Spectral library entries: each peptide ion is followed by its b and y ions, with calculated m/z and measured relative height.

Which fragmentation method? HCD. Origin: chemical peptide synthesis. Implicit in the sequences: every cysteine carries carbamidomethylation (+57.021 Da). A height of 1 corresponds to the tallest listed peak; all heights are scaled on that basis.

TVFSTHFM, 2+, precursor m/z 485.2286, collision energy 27
150.06 0.013 y1+
201.12 0.414 b2+
297.13 0.020 y2+
337.17 0.003 b6++
348.19 0.013 b3+
385.17 0.060 y6++
434.19 0.124 y3+
434.70 0.006 y7++
535.23 0.072 y4+
622.27 0.182 y5+
673.33 0.005 b6+
769.33 1.000 y6+
820.40 0.004 b7+
868.40 0.020 y7+

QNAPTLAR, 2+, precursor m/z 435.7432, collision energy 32
175.12 0.217 y1+
243.11 0.135 b2+
246.16 0.183 y2+
279.17 0.408 y5++
314.15 0.060 b3+
314.69 0.008 y6++
359.24 0.181 y3+
460.29 0.393 y4+
557.34 1.000 y5+
628.38 0.422 y6+
742.42 0.129 y7+

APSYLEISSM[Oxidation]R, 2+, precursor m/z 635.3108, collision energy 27
169.10 0.352 b2+
175.12 0.052 y1+
256.13 0.272 b3+
322.15 0.028 y2+
369.68 0.003 y6++
409.19 0.149 y3+
419.19 0.235 b4+
426.22 0.027 y7++
496.22 0.531 y4+
507.75 0.022 y8++
532.28 0.204 b5+
551.27 0.028 y9++
599.79 1.000 y10++
609.30 0.489 y5+
661.32 0.176 b6+
738.35 0.716 y6+
774.40 0.072 b7+
851.43 0.472 y7+
861.44 0.019 b8+
1014.49 0.201 y8+
1101.52 0.369 y9+
1198.58 0.016 y10+

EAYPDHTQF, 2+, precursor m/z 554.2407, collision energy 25
166.09 0.273 y1+
201.09 0.238 b2+
364.15 0.238 b3+
372.67 0.381 y6++
395.19 0.014 y3+
454.20 0.242 y7++
471.70 0.016 b8++
532.25 0.043 y4+
647.28 0.058 y5+
744.33 1.000 y6+
814.34 0.015 b7+
907.39 0.259 y7+
942.40 0.044 b8+
978.43 0.015 y8+

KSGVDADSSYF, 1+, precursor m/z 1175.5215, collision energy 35
166.09 0.023 y1+
216.13 0.225 b2+
273.16 0.092 b3+
329.15 0.204 y2+
372.22 0.480 b4+
487.25 1.000 b5+
558.29 0.438 b6+
673.32 0.785 b7+
760.35 0.191 b8+
847.38 0.184 b9+
1010.44 0.089 b10+

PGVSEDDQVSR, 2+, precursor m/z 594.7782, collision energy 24
155.08 0.647 b2+
175.12 0.087 y1+
254.15 0.667 b3+
262.15 0.142 y2+
341.18 0.142 b4+
361.22 0.072 y3+
468.21 0.036 y8++
470.22 0.133 b5+
489.28 0.254 y4+
517.74 0.066 y9++
546.25 0.092 y10++
585.25 0.194 b6+
604.30 0.297 y5+
700.28 0.167 b7+
719.33 0.319 y6+
828.34 0.043 b8+
848.37 0.278 y7+
927.41 0.062 b9+
935.41 1.000 y8+
1014.44 0.027 b10+
1034.47 0.221 y9+
1091.50 0.353 y10+

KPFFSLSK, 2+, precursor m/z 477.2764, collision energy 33
147.11 0.282 y1+
226.15 0.109 b2+
234.14 0.230 y2+
347.23 0.053 y3+
404.22 0.030 b7++
413.23 0.341 y7++
434.26 0.161 y4+
520.29 0.028 b4+
581.33 0.217 y5+
607.32 0.049 b5+
720.41 0.106 b6+
728.40 0.305 y6+
807.44 0.151 b7+
825.45 1.000 y7+

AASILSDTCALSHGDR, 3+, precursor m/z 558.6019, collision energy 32
143.08 0.292 b2+
175.12 0.375 y1+
230.11 0.316 b3+
343.20 0.076 b4+
347.17 0.198 y3+
458.21 0.086 y8++
484.23 0.362 y4+
566.25 0.163 y10++
571.26 0.661 y5+
609.76 1.000 y11++
666.30 0.935 y12++
684.34 0.346 y6+
722.85 0.089 y13++
755.38 0.308 y7+
766.36 0.141 y14++
915.41 0.141 y8+
1016.46 0.259 y9+
1131.48 0.086 y10+
1218.52 0.208 y11+

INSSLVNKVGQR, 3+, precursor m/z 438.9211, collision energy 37
175.12 0.428 y1+
228.13 0.194 b2+
230.14 0.003 y4++
294.18 0.075 y5++
303.18 0.071 y2+
315.17 0.022 b3+
351.21 0.194 y6++
360.20 0.969 y3+
400.74 0.170 y7++
402.20 0.056 b4+
457.28 0.100 y8++
459.27 0.857 y4+
500.80 0.082 y9++
515.28 0.004 b5+
544.31 0.102 y10++
587.36 0.391 y5+
601.34 0.036 y11++
701.41 1.000 y6+
800.47 0.621 y7+
913.56 0.168 y8+
1000.59 0.136 y9+
1087.62 0.019 y10+

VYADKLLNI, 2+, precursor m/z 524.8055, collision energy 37
132.10 0.433 y1+
246.14 0.484 y2+
263.14 1.000 b2+
334.18 0.091 b3+
358.22 0.045 y6++
359.23 0.085 y3+
449.20 0.156 b4+
472.31 0.060 y4+
577.30 0.104 b5+
600.41 0.207 y5+
690.38 0.371 b6+
715.43 0.262 y6+
786.47 0.671 y7+
803.47 0.109 b7+
917.51 0.024 b8+
949.54 0.159 y8+

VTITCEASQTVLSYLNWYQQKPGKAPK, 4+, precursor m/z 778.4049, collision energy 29
147.11 0.033 y1+
201.12 0.174 b2+
244.17 0.067 y2+
314.21 0.011 b3+
315.20 0.042 y3+
415.26 0.038 b4+
572.83 0.014 y10++
574.31 0.013 y14+++
575.29 0.012 b5+
597.37 0.085 y6+
603.32 0.015 y15+++
641.02 0.020 y16+++
665.87 0.039 y11++
704.33 0.033 b6+
722.89 0.126 y12++
775.37 0.047 b7+
779.42 1.000 y20+++
779.43 1.000 y13++
860.96 0.134 y14++
899.45 0.020 y23+++
904.48 0.326 y15++
956.48 0.018 b25+++
961.02 0.377 y16++
990.46 0.038 b9+
1010.55 0.074 y17++
1061.08 0.061 y18++
1091.50 0.035 b10+
1168.62 0.032 y20++
1268.66 0.020 y22++